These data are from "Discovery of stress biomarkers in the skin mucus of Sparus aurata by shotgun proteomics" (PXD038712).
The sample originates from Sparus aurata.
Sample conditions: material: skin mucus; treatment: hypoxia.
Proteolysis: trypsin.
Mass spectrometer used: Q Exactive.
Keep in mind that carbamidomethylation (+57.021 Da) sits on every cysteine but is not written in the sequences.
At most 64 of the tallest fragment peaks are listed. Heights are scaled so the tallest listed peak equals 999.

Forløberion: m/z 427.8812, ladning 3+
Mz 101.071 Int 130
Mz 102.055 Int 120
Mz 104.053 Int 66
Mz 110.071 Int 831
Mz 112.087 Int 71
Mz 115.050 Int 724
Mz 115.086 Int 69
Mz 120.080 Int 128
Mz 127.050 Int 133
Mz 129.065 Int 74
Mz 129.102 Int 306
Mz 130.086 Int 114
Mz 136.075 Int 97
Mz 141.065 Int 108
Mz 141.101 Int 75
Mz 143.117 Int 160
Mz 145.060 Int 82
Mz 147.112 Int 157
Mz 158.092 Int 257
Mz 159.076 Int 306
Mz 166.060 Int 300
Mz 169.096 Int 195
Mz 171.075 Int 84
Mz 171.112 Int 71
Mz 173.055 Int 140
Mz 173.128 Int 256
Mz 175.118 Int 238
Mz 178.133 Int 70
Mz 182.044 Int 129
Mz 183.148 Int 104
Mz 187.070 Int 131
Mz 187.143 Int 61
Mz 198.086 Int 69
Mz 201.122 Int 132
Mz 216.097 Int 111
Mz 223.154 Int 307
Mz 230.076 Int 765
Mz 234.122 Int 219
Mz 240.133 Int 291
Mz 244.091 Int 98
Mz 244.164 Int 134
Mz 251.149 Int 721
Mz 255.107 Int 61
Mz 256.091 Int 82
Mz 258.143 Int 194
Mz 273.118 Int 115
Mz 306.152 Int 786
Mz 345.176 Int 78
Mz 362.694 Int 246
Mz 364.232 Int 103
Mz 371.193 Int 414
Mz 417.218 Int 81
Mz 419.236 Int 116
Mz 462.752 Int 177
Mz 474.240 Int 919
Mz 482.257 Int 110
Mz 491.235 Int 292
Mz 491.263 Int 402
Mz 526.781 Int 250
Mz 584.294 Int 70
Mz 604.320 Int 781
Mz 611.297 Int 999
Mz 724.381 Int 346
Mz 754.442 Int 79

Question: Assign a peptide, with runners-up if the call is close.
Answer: GGDAGSLLHGNAGR
Posterior probability: 0.99
Also possible: none

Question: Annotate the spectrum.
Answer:
101.071 int AG-CO
110.071 Imm-H
112.087 Imm-R-NH3
115.050 b2
127.050 int GS-H2O
129.065 int AG
145.060 int GS
158.092 y1-NH3
159.076 int DA-CO
173.055 int GD
173.128 int SL-CO
175.118 y1
187.070 int DA
198.086 int AGS-H2O
201.122 int SL
216.097 int AGS
223.154 int LH-CO
230.076 b3
240.133 int GSL-H2O
244.091 int GDA
251.149 int LH
258.143 int GSL
306.152 y6++
362.694 y7++
364.232 int LLH
417.218 y4
419.236 y8++
462.752 y9++
474.240 y5
482.257 y10-H2O++
491.263 y10++
526.781 y11++
584.294 y12++
611.297 y6
724.381 y7

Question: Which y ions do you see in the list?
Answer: y1, y4, y5, y6, y7, y8, y9, y10, y11 and y12.

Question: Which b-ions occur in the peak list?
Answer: b2 and b3.

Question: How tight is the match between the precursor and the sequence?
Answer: The m/z should be 427.8813 in theory, so the error is -0.3 ppm.